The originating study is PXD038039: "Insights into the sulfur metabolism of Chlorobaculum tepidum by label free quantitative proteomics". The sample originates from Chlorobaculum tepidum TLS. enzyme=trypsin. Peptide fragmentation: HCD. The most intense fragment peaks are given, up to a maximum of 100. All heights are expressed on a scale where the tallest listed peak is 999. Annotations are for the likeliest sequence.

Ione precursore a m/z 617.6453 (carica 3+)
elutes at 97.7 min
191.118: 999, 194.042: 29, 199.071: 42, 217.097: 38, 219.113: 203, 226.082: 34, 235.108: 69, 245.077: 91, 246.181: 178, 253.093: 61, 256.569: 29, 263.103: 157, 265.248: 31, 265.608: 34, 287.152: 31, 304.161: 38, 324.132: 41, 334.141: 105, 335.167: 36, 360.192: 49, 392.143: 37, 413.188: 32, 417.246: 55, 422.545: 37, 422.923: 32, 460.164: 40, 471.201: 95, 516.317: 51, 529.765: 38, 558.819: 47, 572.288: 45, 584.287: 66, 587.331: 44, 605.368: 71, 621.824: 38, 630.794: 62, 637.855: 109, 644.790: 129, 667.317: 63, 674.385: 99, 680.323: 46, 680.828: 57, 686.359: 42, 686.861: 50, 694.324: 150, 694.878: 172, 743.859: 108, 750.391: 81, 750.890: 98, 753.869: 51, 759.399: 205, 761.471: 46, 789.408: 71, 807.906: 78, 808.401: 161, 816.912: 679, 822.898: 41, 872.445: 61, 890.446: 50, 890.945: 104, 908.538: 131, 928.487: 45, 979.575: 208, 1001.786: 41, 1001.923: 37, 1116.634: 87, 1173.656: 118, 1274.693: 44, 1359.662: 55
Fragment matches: {"246.181": "y2 +VK", "605.368": "y5 +PYV", "761.471": "y6 +R", "908.538": "y7 +F", "979.575": "y8 +A", "1116.634": "y9 +H", "558.819": "y9++", "1173.656": "y10 +G", "587.331": "y10++", "1274.693": "y11 +T", "637.855": "y11++", "694.878": "y12++ +N", "759.399": "y13++ +E", "816.912": "y14++ +D", "890.446": "y15++ +F", "219.113": "b2 +AF", "334.141": "b3 +D", "686.359": "y12-NH3++", "750.391": "y13-H2O++", "750.890": "y13-NH3++", "807.906": "y14-H2O++", "808.401": "y14-NH3++", "191.118": "a2", "235.108": "int(FD-CO)", "245.077": "int(DE)", "263.103": "int(FD)", "360.192": "int(PYV)", "392.143": "int(FDE)", "686.861": "y12-NH3++ iso1", "890.945": "y15++ iso1"}
Proposed sequence: AFDENTGHAFRPYVVK
Probability correct: 99%
Other candidates: n/a
Molecular formula: C85H123N23O24; Error: +1.6 ppm; Matched intensity: 68%; Cleavages seen: 12 of 15; From protein: Sulfur oxidation protein SoxB (soxB, Q8KDM5); Residues: 246-261; Order taken from the database: P12-V14, V15-K16